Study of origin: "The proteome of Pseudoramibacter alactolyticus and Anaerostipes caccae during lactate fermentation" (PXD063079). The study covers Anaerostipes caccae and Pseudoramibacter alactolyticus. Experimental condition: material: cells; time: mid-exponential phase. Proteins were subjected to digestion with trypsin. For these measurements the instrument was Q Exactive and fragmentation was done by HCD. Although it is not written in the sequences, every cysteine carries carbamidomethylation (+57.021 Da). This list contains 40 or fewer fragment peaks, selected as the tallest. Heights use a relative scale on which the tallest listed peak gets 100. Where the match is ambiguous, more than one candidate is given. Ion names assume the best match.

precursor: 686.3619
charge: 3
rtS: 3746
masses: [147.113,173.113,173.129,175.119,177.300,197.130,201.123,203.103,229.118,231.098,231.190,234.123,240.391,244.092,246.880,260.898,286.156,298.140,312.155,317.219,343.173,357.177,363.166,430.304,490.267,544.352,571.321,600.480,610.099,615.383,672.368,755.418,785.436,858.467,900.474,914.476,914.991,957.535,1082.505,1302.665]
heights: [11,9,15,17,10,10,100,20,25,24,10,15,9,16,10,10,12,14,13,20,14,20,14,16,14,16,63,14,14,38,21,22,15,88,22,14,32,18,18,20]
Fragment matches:
147.113	y1
317.219	y3
430.304	y4
544.352	y5
615.383	y6
858.467	y8
957.535	y9
1302.665	y12
286.156	b2
343.173	b3
755.418	b7
1082.505	b10-H2O
357.177	int GLAD
Best candidate: VWGLADLEDTVDQANIGLK
P(correct): 90%
Alternatives: none
Elemental formula: C91H145N23O31
Calculated monoisotopic mass: 2056.0477 Da
Mass error: +7.9 ppm
Cleavages seen: 10 of 18
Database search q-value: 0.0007
From protein: Electron transfer flavoprotein small subunit (ANACAC_00470, B0MA95)
Precursor neutral mass: 2056.064 Da
Order taken from the database: V1-W2, L4-L7, E8-T10, D12-Q13, G17-L18